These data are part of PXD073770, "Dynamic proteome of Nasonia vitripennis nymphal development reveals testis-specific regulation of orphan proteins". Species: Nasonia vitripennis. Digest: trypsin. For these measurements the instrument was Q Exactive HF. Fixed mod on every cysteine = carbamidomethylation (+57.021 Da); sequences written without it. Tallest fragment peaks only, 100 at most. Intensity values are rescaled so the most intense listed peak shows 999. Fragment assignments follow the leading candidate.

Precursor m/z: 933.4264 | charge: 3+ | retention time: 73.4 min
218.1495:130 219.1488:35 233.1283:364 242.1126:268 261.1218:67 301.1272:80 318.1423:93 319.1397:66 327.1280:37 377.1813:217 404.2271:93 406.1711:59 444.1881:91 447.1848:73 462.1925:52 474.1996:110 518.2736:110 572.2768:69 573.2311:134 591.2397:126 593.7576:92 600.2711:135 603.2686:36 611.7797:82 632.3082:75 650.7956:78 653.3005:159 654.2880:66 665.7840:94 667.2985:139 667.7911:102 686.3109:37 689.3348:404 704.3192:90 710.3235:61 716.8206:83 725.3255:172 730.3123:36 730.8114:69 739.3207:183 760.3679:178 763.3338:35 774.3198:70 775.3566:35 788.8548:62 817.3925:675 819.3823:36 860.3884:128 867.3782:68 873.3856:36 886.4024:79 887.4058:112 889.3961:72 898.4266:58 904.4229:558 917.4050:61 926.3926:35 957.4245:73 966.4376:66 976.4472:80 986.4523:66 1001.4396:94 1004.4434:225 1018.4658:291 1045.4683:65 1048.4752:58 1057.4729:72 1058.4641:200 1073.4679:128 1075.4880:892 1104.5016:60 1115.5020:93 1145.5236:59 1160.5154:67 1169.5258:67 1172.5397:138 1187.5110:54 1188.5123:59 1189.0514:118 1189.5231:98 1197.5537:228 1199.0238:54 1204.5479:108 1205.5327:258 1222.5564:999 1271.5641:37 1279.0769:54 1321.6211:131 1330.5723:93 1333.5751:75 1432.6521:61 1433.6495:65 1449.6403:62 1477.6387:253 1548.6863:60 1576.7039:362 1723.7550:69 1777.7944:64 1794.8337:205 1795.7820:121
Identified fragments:
218.1495 → y2 +AK
404.2271 → y3 +W
518.2736 → y4 +N
632.3082 → y5 +N
689.3348 → y6 +G
760.3679 → y7 +A
817.3925 → y8 +G
904.4229 → y9 +S
1018.4658 → y10 +N
1075.4880 → y11 +G
1222.5564 → y12 +F
611.7797 → y12++
1321.6211 → y13 +V
1794.8337 → y17
966.4376 → y18++ +H
1104.5016 → y20++ +IY
1197.5537 → y22++ +GE
1279.0769 → y23++ +Y
242.1126 → b3 +SGP
462.1925 → b5 +YG
591.2397 → b6 +E
704.3192 → b7 +I
867.3782 → b8 +Y
1004.4434 → b9 +H
1330.5723 → b12 +PDN
665.7840 → b12++
1477.6387 → b13 +F
739.3207 → b13++
1576.7039 → b14 +V
788.8548 → b14++
1723.7550 → b15 +F
886.4024 → y9-H2O
887.4058 → y9-NH3
1001.4396 → y10-NH3
1057.4729 → y11-H2O
1058.4641 → y11-NH3
1204.5479 → y12-H2O
1205.5327 → y12-NH3
603.2686 → y12-NH3++
1777.7944 → y17-NH3
889.3961 → y17-NH3++
957.4245 → y18-H2O++
1160.5154 → y21-NH3++
444.1881 → b5-H2O
573.2311 → b6-H2O
686.3109 → b7-H2O
730.3123 → b13-H2O++
730.8114 → b13-NH3++
976.4472 → a9
1449.6403 → a13
233.1283 → internal PY-CO
261.1218 → internal PY
301.1272 → internal YH
318.1423 → internal GPY
319.1397 → internal FGN
327.1280 → internal PDN
406.1711 → internal FGNS
447.1848 → internal PYGE
474.1996 → internal PDNF
ID: SGPYGEIYHPDNFVFGNSGAGNNWAK
Reliability: confident
Modified residues: none
Elemental formula: C127H172N34O39
Theoretical neutral mass: 2797.2521 Da
Intensity explained: 74%
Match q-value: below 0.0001
Protein match: Tubulin beta chain (100116454, A0A7M7G2J8)
Protein's organism: Nasonia vitripennis